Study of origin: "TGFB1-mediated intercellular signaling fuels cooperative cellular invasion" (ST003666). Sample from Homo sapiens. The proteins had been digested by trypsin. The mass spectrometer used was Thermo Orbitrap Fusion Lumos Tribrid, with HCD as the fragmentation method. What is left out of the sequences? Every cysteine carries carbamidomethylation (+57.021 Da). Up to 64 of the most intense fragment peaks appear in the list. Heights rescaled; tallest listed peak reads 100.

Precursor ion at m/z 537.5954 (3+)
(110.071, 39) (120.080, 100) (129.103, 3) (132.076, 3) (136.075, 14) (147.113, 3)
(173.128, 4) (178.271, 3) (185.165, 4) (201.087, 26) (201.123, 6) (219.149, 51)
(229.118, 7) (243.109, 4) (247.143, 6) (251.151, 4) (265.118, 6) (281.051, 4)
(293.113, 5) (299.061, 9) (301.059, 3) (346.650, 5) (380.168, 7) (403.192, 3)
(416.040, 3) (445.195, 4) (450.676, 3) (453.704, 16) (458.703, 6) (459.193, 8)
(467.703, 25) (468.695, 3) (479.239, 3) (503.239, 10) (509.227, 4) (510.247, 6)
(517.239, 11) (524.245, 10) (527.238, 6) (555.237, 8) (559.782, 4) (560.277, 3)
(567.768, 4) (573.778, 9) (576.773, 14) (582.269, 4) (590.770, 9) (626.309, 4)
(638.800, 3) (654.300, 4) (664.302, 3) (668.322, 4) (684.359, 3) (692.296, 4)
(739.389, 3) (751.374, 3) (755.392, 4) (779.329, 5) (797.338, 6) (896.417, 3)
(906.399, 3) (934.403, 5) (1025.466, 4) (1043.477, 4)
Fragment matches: none
Sequence: unknown